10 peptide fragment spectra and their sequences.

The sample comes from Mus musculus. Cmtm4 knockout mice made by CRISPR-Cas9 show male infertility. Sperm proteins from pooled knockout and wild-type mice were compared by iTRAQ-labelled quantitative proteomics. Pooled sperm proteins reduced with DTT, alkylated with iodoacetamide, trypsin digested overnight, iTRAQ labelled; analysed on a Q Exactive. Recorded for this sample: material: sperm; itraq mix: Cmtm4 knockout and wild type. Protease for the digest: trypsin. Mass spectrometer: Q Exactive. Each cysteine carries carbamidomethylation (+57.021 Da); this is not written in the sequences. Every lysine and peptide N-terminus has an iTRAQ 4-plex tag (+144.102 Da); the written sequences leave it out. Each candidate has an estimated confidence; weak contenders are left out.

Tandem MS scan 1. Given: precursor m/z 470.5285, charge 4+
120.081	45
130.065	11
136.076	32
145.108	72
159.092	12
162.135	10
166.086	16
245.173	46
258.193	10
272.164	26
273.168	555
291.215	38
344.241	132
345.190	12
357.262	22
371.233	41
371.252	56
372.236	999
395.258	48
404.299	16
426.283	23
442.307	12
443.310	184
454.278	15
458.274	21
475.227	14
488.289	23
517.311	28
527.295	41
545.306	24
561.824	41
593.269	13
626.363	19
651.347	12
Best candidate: AELSVIFADKPEK
P(correct): 0.90
Fragment assignments:
mz,ion
145.11,whole tag
395.26,y4^2+
120.08,imm(F)
561.82,y7^2+
527.30,b4-H2O
291.22,y1
517.31,y3
545.31,b4
488.29,y6^2+
458.27,b3
626.36,b5-H2O
345.19,b2

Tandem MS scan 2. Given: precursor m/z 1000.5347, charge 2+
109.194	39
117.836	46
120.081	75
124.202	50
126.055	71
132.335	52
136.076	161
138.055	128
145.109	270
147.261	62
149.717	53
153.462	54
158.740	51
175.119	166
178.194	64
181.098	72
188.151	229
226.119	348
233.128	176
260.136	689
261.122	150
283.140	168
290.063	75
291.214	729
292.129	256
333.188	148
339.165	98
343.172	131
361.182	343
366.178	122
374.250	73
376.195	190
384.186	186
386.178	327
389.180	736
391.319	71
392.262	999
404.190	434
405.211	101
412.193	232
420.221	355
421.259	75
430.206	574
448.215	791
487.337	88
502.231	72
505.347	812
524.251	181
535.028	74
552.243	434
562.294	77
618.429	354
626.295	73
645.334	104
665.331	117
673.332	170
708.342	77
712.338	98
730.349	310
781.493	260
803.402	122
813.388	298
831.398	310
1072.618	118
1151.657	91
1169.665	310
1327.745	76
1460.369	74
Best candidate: DTSPQGTPYQYILTK
P(correct): 0.99
Fragment assignments:
mz,ion
392.26,y2
505.35,y3
448.22,b3
389.18,internal-PYQ
291.21,y1
260.14,b1
430.21,b3-H2O
552.24,internal-PYQY
420.22,a3
618.43,y4
226.12,internal-PQ
361.18,b2
831.40,b7
730.35,b6
1169.67,y8
813.39,b7-H2O
145.11,whole tag
781.49,y5
292.13,internal-YQ
384.19,internal-PQGT
233.13,internal-PY-CO
673.33,b5
283.14,internal-PQG
136.08,imm(Y)
261.12,internal-PY
333.19,a2
343.17,b2-H2O
803.40,a7
1072.62,y7
665.33,internal-PYQYI
645.33,a5
405.21,internal-QYI
712.34,b6-H2O
1151.66,y8-H2O
487.34,y3-H2O
1327.75,y10
374.25,y2-H2O

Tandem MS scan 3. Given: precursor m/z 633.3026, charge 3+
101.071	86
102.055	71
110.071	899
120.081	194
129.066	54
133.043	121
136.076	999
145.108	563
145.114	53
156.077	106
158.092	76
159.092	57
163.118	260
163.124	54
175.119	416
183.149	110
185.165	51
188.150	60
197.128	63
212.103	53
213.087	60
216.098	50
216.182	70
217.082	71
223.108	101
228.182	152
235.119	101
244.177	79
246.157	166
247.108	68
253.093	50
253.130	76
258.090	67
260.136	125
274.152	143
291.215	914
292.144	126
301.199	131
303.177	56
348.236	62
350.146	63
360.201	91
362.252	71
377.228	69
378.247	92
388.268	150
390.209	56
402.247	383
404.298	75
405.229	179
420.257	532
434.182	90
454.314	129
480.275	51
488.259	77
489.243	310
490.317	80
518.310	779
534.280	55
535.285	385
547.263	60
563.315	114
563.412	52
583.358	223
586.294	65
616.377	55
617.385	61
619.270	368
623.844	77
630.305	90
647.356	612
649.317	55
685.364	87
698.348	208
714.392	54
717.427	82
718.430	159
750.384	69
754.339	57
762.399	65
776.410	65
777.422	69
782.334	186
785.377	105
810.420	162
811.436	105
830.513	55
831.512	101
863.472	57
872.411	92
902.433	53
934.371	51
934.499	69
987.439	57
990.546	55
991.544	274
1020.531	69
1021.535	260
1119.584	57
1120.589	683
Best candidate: M[Oxidation]LLEYTDSSYDEK
P(correct): 0.99
Fragment assignments:
mz,ion
136.08,imm(Y)
291.22,y1
518.31,b3
647.36,b4
145.11,whole tag
420.26,y2
535.29,y3
402.25,y2-H2O
583.36,b4-CH4SO
698.35,y4
405.23,b2
810.42,b5
454.31,b3-CH4SO
292.14,b1
785.38,y5
872.41,y6
490.32,a3
102.06,imm(E)
987.44,y7

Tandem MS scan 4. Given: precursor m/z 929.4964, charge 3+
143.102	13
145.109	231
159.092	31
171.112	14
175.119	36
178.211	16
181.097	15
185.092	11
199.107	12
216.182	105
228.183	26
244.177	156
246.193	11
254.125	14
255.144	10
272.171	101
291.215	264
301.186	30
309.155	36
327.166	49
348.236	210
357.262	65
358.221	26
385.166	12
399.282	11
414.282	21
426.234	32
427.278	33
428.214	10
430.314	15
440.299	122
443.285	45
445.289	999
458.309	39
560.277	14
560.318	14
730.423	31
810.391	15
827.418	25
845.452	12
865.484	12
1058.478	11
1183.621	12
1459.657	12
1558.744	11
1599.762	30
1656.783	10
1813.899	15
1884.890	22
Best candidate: VLTPTQVMNRPSSISWDGLDPGK
P(correct): 0.90
Fragment assignments:
mz,ion
445.29,y3
291.22,y1
145.11,whole tag
348.24,y2
244.18,b1
440.30,b3-H2O
216.18,a1
357.26,b2
327.17,internal-PTQ
458.31,b3
309.16,internal-PTQ-H2O
427.28,y3-H2O
426.23,internal-PTQV
730.42,y6
159.09,imm(W)
430.31,a3
181.10,internal-TP-H2O
171.11,internal-GL
560.32,y4
845.45,y7
199.11,internal-TP
185.09,internal-PS
428.21,internal-TPTQ

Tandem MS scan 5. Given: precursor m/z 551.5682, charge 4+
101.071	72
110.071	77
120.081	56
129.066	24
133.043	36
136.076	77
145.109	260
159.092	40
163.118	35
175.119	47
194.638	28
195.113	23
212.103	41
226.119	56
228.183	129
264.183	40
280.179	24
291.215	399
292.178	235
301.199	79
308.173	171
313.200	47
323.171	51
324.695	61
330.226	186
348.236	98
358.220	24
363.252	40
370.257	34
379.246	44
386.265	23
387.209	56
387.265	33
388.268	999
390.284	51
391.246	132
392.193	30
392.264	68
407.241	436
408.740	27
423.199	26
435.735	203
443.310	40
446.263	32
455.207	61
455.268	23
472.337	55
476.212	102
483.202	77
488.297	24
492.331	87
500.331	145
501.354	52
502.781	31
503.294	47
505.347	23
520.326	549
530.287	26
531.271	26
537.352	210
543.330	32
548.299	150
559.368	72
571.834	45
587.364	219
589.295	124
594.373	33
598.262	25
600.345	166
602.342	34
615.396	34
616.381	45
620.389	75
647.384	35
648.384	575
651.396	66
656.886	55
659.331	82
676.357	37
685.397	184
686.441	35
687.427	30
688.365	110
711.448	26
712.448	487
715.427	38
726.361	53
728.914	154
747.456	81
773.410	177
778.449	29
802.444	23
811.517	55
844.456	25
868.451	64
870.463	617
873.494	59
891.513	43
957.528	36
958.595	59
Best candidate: YVLQVSGLGKPPQCPK
P(correct): 0.99
Fragment assignments:
mz,ion
388.27,y2
870.46,y6
648.38,b4
520.33,b3
407.24,b2
291.22,y1
145.11,whole tag
435.74,y6^2+
330.23,internal-GK
685.40,y10^2+
773.41,y5
308.17,b1
600.35,y8^2+
728.91,y11^2+
548.30,y3
500.33,internal-GLGK
492.33,a3
659.33,y4-NH3
747.46,b5
483.20,internal-PPQC
136.08,imm(Y)
620.39,a4
101.07,imm(Q)
873.49,b7-H2O
387.21,y5^2+
226.12,internal-PQ
656.89,y9^2+
323.17,internal-PPQ
571.83,y7^2+
379.25,a2
891.51,b7
443.31,internal-LGK
676.36,y4
133.04,imm(C(cam))
370.26,y2-H2O
778.45,y12^2+
194.64,y2^2+
531.27,y3-NH3
530.29,y3-H2O
280.18,a1
195.11,internal-PP

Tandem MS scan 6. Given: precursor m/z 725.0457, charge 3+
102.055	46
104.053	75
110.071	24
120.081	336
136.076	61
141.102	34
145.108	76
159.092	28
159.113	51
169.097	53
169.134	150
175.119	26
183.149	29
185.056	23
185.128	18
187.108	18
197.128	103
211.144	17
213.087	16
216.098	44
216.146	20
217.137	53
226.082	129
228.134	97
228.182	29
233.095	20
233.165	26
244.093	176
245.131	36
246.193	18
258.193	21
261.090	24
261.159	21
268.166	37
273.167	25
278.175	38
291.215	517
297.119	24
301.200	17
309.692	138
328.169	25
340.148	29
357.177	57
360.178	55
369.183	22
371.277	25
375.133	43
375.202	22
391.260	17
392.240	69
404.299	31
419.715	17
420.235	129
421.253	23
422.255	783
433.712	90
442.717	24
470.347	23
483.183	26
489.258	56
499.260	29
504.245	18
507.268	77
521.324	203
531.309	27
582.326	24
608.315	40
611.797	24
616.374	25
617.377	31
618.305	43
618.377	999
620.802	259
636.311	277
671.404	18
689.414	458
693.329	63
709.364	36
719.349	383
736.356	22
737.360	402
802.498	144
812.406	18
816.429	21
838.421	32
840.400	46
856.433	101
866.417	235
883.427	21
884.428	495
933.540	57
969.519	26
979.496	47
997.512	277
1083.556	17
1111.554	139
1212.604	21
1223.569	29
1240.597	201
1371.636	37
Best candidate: AGFSETFLNEMIAPVMK
P(correct): 0.99
Fragment assignments:
mz,ion
618.38,y4
422.26,y2
291.22,y1
884.43,b7
689.41,y5
737.36,b6
719.35,b6-H2O
120.08,imm(F)
636.31,b5
997.51,b8
866.42,b7-H2O
521.32,y3
1240.60,b10
244.09,internal-NE
169.13,internal-PV-CO
802.50,y6
1111.55,b9
309.69,y4^2+
226.08,internal-NE-H2O
420.24,b3
197.13,internal-PV
856.43,a7
228.13,internal-LN
507.27,b4
145.11,whole tag
104.05,imm(M)
392.24,a3
357.18,internal-LNE
933.54,y7
489.26,b4-H2O
169.10,internal-AP
217.14,internal-MI-CO
979.50,y16^2+
102.06,imm(E)
216.10,internal-NE-CO
618.31,b5-H2O
375.13,internal-NEM
608.32,a5
1371.64,b11
268.17,internal-APV
709.36,a6
245.13,internal-MI
141.10,internal-AP-CO
1223.57,b10-NH3
233.17,internal-FL-CO
969.52,a8
328.17,internal-PVM
273.17,b2
261.09,internal-EM
375.20,internal-FLN
1212.60,a10
261.16,internal-FL
216.15,b1
233.10,internal-EM-CO
185.13,internal-IA
504.25,internal-FLNE
1083.56,a9

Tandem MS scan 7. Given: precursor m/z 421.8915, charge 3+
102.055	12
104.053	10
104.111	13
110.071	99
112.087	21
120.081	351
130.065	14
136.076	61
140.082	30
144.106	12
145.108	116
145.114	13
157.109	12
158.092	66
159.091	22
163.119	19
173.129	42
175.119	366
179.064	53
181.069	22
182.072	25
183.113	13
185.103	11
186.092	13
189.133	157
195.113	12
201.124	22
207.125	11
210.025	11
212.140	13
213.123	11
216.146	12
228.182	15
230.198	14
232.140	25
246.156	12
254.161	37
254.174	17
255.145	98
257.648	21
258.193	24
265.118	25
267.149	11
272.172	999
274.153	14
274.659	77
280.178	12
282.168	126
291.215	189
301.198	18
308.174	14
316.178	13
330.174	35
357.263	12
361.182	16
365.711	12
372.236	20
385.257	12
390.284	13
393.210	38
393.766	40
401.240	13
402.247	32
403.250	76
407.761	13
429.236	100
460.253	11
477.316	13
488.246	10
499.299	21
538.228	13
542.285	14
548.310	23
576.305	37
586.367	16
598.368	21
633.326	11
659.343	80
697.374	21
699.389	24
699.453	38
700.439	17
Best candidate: HFFTVTDPR
P(correct): 0.99
Fragment assignments:
mz,ion
272.17,y2
175.12,y1
120.08,imm(F)
282.17,b1
145.11,whole tag
429.24,b2
110.07,imm(H)
255.15,y2-NH3
659.34,b4-H2O
158.09,y1-NH3
173.13,internal-TV-CO
254.16,y2-H2O
576.31,b3
330.17,b4-H2O^2+
548.31,a3
201.12,internal-TV
112.09,imm(R-NH3)
254.17,a1
183.11,internal-TV-H2O
401.24,a2
157.11,y1-H2O
488.25,y4

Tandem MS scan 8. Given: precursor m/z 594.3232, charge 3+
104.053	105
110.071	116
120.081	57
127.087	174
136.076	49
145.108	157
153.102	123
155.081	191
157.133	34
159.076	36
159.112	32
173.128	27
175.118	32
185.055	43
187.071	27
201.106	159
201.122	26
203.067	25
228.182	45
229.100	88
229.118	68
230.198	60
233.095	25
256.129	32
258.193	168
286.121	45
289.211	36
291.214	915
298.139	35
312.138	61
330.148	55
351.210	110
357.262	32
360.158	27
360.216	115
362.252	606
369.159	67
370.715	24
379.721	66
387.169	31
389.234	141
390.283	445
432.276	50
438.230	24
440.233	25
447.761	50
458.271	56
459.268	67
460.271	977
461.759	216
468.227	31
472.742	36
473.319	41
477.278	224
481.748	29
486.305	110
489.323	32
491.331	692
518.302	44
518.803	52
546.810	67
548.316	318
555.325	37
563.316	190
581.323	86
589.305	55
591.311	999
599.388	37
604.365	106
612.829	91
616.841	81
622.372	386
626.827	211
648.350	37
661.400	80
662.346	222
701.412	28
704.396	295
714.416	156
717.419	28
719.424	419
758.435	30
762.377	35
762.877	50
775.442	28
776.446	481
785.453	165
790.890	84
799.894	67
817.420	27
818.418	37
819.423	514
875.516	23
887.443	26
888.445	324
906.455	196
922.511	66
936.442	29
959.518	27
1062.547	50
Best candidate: LMAMIDSVGPMTVK
P(correct): 0.99
Fragment assignments:
mz,ion
591.31,b4
460.27,b3
291.21,y1
491.33,y3
819.42,b6
776.45,y6
390.28,y2
719.42,y5
622.37,y4
888.45,b7-H2O
704.40,b5
906.46,b7
155.08,internal-GP
563.32,a4
127.09,internal-GP-CO
258.19,b1
201.11,internal-PM-CO
145.11,whole tag
389.23,b2
360.22,y5^2+
351.21,y5-H2O^2+
604.37,y4-H2O
104.05,imm(M)
229.10,internal-PM
229.12,internal-ID
379.72,y6-H2O^2+
312.14,internal-PMT-H2O
230.20,a1
330.15,internal-PMT
1062.55,b9
432.28,a3
286.12,internal-GPM
185.06,internal-DS-H2O
473.32,y3-H2O
387.17,internal-GPMT
758.44,y6-H2O
701.41,y5-H2O
360.16,internal-MID
173.13,internal-TV-CO
201.12,internal-TV
203.07,internal-DS
233.10,internal-MT
875.52,y7

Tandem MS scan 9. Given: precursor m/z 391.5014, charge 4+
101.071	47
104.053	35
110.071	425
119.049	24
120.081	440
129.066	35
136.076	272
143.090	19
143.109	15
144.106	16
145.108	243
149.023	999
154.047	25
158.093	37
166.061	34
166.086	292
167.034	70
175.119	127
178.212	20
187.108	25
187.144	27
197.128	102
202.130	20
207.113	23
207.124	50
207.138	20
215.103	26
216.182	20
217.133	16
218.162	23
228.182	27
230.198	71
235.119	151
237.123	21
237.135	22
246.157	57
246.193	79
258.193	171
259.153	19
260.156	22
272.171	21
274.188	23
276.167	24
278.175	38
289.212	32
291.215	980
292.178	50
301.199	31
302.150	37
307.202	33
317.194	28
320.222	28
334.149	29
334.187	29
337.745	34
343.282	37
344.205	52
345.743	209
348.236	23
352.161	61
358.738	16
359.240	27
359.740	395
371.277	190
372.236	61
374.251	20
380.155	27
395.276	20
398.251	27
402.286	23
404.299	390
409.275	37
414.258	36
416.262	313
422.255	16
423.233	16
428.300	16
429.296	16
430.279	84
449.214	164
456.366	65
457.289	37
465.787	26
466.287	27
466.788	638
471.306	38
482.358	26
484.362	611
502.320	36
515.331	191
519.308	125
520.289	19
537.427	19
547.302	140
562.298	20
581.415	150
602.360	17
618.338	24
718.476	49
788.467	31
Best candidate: LILPHVDVQLK
P(correct): 0.99
Fragment assignments:
mz,ion
291.22,y1
466.79,b7^2+
484.36,b3
110.07,imm(H)
359.74,b5^2+
404.30,y2
145.11,whole tag
515.33,y3-NH3
371.28,b2
258.19,b1
449.21,internal-PHVD
235.12,internal-PH
581.42,b4
230.20,a1
456.37,a3
352.16,internal-HVD
207.12,internal-PH-CO
718.48,b5
101.07,imm(Q)
409.28,b6^2+
343.28,a2
414.26,y6-H2O^2+
334.19,internal-PHV
215.10,internal-VD
187.11,internal-VD-CO
274.19,y1-NH3
237.14,internal-HV

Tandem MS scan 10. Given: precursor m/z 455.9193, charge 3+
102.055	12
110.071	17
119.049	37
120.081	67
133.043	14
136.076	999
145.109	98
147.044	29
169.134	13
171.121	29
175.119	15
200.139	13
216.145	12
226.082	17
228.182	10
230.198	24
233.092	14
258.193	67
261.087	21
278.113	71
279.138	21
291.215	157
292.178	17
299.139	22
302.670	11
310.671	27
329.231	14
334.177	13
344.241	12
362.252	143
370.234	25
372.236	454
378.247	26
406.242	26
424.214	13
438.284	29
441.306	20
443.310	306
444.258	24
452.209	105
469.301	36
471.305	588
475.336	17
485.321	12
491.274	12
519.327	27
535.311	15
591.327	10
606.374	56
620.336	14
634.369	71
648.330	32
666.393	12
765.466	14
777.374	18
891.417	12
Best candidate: FCPVENIAK
P(correct): 0.90
Fragment assignments:
mz,ion
291.22,y1
362.25,y2
452.21,b2
145.11,whole tag
120.08,imm(F)
648.33,b4
777.37,b5
292.18,b1
475.34,y3
620.34,a4
133.04,imm(C(cam))
424.21,a2
891.42,b6
344.24,y2-H2O
102.06,imm(E)